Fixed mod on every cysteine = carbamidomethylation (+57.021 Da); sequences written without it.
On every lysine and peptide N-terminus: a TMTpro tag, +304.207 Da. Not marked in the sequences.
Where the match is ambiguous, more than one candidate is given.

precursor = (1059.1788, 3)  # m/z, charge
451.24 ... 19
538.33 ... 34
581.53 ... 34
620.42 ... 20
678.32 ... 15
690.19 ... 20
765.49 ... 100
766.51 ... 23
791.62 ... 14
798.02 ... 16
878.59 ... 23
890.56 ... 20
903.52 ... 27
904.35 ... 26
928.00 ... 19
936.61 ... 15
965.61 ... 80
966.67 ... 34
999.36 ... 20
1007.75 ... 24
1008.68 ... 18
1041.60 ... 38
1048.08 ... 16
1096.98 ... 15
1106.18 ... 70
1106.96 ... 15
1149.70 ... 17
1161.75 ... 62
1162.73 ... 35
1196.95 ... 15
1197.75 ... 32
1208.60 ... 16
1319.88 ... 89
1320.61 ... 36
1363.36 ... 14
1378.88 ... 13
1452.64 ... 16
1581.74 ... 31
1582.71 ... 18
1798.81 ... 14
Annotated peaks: 451.24 y1, 538.33 y2, 765.49 y4, 878.59 y5, 965.61 y6, 1161.75 y8, 581.53 y8(2+), 1378.88 y10, 690.19 y10(2+), 798.02 y12(2+), 620.42 b3, 1208.60 b8, 1452.64 b10, 1581.74 b11, 791.62 b11(2+), 928.00 b14(2+), 1007.75 b15(2+), 1106.18 b17(2+), 1149.70 b18(2+), 1319.88 b21(2+), 1363.36 b22(2+), 890.56 b13-H2O(2+), 1096.98 b17-H2O(2+), 1196.95 b19-H2O(2+), 999.36 b15-H2O(2+) or b15-NH3(2+), 766.51 y4 isotope, 966.67 y6 isotope, 1162.73 y8 isotope, 1582.71 b11 isotope
ID: SDISDQEEDEESEGCPVSINLSK
Posterior probability: 0.99
Mods: only the fixed ones
Molecular formula: C118[13C]14H213N29[15N]4O54S
Precursor error: +4.4 ppm
Explained intensity: 78%
Backbone bonds with an ion: 12 of 22
From protein: Pericentriolar material 1 protein (PCM1, Q15154)
Position in protein: 1765-1787
Organism: Homo sapiens
Precursor neutral mass: 3174.515 Da

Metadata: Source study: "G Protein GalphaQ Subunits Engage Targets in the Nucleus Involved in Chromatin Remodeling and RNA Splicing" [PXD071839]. The analysed material came from Homo sapiens. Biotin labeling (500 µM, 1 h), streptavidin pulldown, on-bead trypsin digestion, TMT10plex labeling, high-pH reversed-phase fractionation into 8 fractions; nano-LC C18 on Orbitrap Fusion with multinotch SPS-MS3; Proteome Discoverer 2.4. The sample: strain: HEK293A; material: cells; extract: streptavidin pulldown of biotinylated proteins; multiplexed conditions: Galphaq(Q209L)-TurboID, Galphaq(wild type)-TurboID, TurboID-CaaX control. The protease here was trypsin. Tandem mass spectra were obtained on Orbitrap Fusion by means of CID fragmentation. Expect fragment mass errors of up to 0.5 m/z.